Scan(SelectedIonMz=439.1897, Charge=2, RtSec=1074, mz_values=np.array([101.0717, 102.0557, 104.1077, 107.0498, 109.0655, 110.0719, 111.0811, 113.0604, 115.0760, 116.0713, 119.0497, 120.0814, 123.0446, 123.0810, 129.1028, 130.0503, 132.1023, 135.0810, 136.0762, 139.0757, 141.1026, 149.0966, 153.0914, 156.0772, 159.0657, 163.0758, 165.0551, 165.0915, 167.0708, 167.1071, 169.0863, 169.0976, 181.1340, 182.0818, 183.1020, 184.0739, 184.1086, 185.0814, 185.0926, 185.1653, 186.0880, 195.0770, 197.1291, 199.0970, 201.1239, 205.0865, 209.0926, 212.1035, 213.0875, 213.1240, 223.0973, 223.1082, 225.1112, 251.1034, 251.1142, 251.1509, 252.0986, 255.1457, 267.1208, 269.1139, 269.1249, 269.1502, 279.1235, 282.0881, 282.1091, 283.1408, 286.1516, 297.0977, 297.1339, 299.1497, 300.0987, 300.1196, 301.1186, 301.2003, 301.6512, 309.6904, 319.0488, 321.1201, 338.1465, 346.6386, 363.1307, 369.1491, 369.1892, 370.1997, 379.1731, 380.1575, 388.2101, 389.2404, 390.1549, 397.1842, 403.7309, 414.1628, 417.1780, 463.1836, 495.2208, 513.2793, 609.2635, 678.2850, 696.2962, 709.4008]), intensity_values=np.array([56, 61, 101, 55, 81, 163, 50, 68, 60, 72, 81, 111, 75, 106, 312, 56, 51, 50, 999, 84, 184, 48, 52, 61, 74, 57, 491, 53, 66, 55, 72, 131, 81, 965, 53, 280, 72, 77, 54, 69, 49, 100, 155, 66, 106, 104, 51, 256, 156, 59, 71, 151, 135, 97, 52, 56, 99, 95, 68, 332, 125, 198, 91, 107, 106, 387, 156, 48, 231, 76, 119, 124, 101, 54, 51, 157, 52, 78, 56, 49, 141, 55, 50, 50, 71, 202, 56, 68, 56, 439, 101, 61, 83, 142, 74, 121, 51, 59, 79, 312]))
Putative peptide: NPGQPDSY (0.99)
Modifications: none
Calculated monoisotopic mass: 876.3614 Da
Error: +4.0 ppm
Share of listed intensity explained: 39%
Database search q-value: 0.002
Protein's organism: Mus musculus
Annotated peaks:
182.0818: y1
269.1139: y2
212.1035: b2
269.1249: b3
397.1842: b4
609.2635: b6
696.2962: b7
251.1034: y2-H2O
463.1836: y4-H2O
195.0770: b2-NH3
251.1142: b3-H2O
252.0986: b3-NH3
379.1731: b4-H2O
380.1575: b4-NH3
678.2850: b7-H2O
184.1086: a2
369.1892: a4
282.1091: int(PDS-H2O)
283.1408: int(PGQ)
300.1196: int(PDS)
495.2208: int(PGQPD)
101.0717: imm. Q
136.0762: imm. Y

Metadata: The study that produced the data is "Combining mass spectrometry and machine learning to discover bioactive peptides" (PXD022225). The sample was taken from Mus musculus. No enzymatic digestion preceded the measurement of these peptides. Precursors were fragmented using HCD.